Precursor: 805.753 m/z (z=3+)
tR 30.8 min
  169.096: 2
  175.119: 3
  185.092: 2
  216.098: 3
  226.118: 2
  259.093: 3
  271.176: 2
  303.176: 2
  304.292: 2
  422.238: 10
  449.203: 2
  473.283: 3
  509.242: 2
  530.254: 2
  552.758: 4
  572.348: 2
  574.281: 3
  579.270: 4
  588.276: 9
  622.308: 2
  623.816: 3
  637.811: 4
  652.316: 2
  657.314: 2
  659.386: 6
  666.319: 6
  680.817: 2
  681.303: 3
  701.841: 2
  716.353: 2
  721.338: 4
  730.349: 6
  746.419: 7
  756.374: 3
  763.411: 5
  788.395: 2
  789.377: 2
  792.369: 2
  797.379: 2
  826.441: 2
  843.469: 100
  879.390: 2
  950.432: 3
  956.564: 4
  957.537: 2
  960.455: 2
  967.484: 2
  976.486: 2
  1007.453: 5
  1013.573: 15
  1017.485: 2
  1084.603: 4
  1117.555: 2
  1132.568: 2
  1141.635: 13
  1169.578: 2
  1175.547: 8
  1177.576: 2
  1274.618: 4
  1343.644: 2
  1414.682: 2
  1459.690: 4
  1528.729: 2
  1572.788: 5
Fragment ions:
mz,ion
169.096,int. PA
175.119,y1
185.092,int. PS
216.098,b3
226.118,int. AGP
303.176,y3
422.238,y9 2+
473.283,y5
552.758,b13 2+
572.348,y6
579.270,b14-H2O 2+
588.276,b14 2+
637.811,b15 2+
657.314,b16-H2O 2+
659.386,y7
666.319,b16 2+
681.303,b8
701.841,b17 2+
721.338,b18-H2O 2+
730.349,b18 2+
746.419,y8
826.441,y9-NH3
843.469,y9
879.390,b10
950.432,b11
956.564,y10
1007.453,b12
1013.573,y11
1084.603,y12
1141.635,y13
1175.547,b14
1274.618,b15
1459.690,b18
1572.788,b19
First choice: ASGPGSSHPTAGPAVGAGLPSSVAVGAR
Estimated probability: 99%
Monoisotopic mass: 2414.2302 Da | Matched intensity: 80% | Taxon: Toxoplasma gondii | Residues whose order the peaks leave open: A1-G3, P4-H8, P9-T10, A24-V25, G26-A27
Another precursor seems to contribute: VPASSTTTSASEGIFR, charge 2, m/z 805.91; its peaks: y9 967.484, y11 1169.578, y13 1343.644, y14 1414.682

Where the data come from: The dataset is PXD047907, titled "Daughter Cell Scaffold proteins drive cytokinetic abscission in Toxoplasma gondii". The sample was taken from Toxoplasma gondii GT1. The study characterises Daughter Cell Scaffold proteins (DCS1, DCS2, PP2A-B2/DCS3) needed for cytokinetic abscission in Toxoplasma gondii tachyzoites. HA-tagged auxin-degradable strains and the parental Tir1 strain were used in anti-HA co-immunoprecipitations, with input and bound fractions analysed by mass spectrometry to find interacting partners. Conditions of this sample: material: tachyzoites. Proteolysis was carried out with trypsin. The experiment used Q Exactive as its mass spectrometer.